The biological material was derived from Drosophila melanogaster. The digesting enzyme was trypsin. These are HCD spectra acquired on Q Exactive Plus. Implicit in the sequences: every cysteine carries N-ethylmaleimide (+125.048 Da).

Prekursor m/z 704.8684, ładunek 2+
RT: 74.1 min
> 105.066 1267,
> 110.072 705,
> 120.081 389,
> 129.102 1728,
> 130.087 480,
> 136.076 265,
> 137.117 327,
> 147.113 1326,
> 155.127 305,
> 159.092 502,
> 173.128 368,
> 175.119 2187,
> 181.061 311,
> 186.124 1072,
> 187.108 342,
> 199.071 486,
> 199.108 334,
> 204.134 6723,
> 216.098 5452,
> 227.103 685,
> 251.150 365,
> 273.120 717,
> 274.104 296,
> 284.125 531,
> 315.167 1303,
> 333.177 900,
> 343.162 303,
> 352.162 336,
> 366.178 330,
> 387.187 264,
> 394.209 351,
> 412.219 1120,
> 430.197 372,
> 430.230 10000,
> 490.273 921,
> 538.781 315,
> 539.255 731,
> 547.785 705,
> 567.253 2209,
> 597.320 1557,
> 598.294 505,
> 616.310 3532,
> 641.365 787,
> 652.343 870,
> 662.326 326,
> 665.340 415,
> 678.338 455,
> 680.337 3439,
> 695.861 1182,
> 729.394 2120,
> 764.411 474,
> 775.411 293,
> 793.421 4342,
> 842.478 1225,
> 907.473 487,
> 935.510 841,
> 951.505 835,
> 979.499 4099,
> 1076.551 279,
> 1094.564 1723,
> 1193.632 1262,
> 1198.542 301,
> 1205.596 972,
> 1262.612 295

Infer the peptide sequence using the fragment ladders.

Precursor at m/z 704.8684 and 2+, hence neutral mass 1407.722 Da.

y ions: C-terminus first, starting mass water plus a proton (19.018):
y1 147.113: +128.095 = K
y2 204.134: +57.021 = G
y3 333.177: +129.043 = E
y4 430.230: +97.053 = P
y5 616.310: +186.080 = W
y6 729.394: +113.084 = L/I
y7 842.478: +113.084 = L/I
y9 1094.564: +252.086 = maybe D + H; order not shown
y10 1193.632: +99.068 = V
Remaining mass between the last y ion and MH+: 215.10 = maybe N + T, or Q + S; order not shown

b-ion ladder, read starting at the N-terminus, from a single proton (1.007):
b2 216.098: +215.091 = maybe N + T, or Q + S; order not shown
b3 315.167: +99.069 = V
b4 430.197: +115.030 = D
b5 567.253: +137.056 = H
b6 680.337: +113.084 = L/I
b7 793.421: +113.084 = L/I
b8 979.499: +186.078 = W
b9 1076.551: +97.052 = P
b10 1205.596: +129.045 = E
b11 1262.612: +57.016 = G
Delta (MH+ - H2O - last b): 128.11 = K

Reading, N- to C-terminus: {215.091}VDHLLWPEGK (unresolved stretches are given as masses). Each L may be isoleucine.

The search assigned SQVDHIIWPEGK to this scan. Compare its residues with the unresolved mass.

215.091 = SQ (calculated 215.091)
Its calculated mass is 1407.715 Da, and the precursor gives 1407.722.

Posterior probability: 99%
Marked peaks:
- 147.11: y1
- 204.13: y2
- 333.18: y3
- 430.23: y4
- 616.31: y5
- 729.39: y6
- 842.48: y7
- 490.27: y8(2+)
- 1094.56: y9
- 547.79: y9(2+)
- 1193.63: y10
- 597.32: y10(2+)
- 216.10: b2
- 315.17: b3
- 430.20: b4
- 567.25: b5
- 680.34: b6
- 793.42: b7
- 979.50: b8
- 1076.55: b9
- 538.78: b9(2+)
- 1205.60: b10
- 1262.61: b11
- 129.10: y1-H2O
- 130.09: y1-NH3
- 186.12: y2-H2O
- 187.11: y2-NH3
- 412.22: y4-H2O
- 598.29: y5-H2O
- 652.34: y11-H2O(2+)
- 199.07: b2-NH3
- 662.33: b6-H2O
- 775.41: b7-H2O
- 539.26: a5
- 951.51: a8
- 695.86: precursor-H2O(2+)
- 199.11: internal PE-CO
- 227.10: internal PE
- 251.15: internal HI
- 284.13: internal PEG
- 343.16: internal QVD
- 352.16: internal VDH
- 366.18: internal DHI
- 110.07: immonium H
- 159.09: immonium W